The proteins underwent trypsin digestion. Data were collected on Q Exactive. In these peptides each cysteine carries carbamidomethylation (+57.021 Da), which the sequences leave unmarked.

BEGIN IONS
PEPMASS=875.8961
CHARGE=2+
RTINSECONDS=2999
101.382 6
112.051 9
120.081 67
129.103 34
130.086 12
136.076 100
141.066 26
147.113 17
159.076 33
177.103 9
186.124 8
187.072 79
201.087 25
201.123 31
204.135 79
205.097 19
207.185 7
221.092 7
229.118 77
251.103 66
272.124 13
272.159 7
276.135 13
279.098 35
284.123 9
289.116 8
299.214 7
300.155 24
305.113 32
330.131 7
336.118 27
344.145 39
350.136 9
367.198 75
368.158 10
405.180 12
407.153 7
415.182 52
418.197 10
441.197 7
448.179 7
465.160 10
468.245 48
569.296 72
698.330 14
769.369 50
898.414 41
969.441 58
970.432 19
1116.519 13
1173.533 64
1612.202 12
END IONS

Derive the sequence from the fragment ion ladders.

The precursor has m/z 875.8961 and charge 2+, which gives a neutral mass of 1749.778 Da.

y-ion ladder, read starting at the C-terminus, from H2O plus a proton (19.018):
y1 147.113: +128.095 = K
y2 204.135: +57.022 = G
y3 367.198: +163.063 = Y
y4 468.245: +101.047 = T
y5 569.296: +101.051 = T
y6 698.330: +129.034 = E
y7 769.369: +71.039 = A
y8 898.414: +129.045 = E
y9 969.441: +71.027 = A
y10 1116.519: +147.078 = F
y11 1173.533: +57.014 = G
Final y -> MH+: 577.25 = residues left unassigned

Here is the b series, read from the N-terminus and starting from a proton (1.007):
b? 187.072: +186.065 = possibly W, or A + D, or E + G (order not shown)
b? 300.155: +113.083 = L/I
b? 415.182: +115.027 = D

b 415.182 plus y 1173.533 differs from the neutral mass plus two protons by 163.08 = Y

Reading, N- to C-terminus: (186.065 Da)LDYGFAEAETTYGK (unresolved stretches are given as masses). I and L are not distinguished.

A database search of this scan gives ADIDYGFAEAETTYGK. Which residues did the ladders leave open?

The gap of 186.065 is AD, calculated 186.064.
The peptide's calculated mass is 1749.773 Da.

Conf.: 0.99
Annotation: 147.11 -> y1 | 204.14 -> y2 | 367.20 -> y3 | 468.25 -> y4 | 569.30 -> y5 | 698.33 -> y6 | 769.37 -> y7 | 898.41 -> y8 | 969.44 -> y9 | 1116.52 -> y10 | 1173.53 -> y11 | 187.07 -> b2 | 300.16 -> b3 | 415.18 -> b4 | 129.10 -> y1-H2O | 130.09 -> y1-NH3 | 186.12 -> y2-H2O | 441.20 -> y8-NH3 2+ | 159.08 -> a2 | 272.16 -> a3 | 177.10 -> int(GF-CO) | 201.09 -> int(AE) | 201.12 -> int(DI-CO) | 205.10 -> int(GF) | 221.09 -> int(YG) | 229.12 -> int(DI) | 251.10 -> int(DY-CO) | 272.12 -> int(AEA) | 276.14 -> int(GFA) | 279.10 -> int(DY) | 330.13 -> int(EAE) | 336.12 -> int(DYG) | 344.15 -> int(DID) | 368.16 -> int(YGF) | 120.08 -> imm F | 136.08 -> imm Y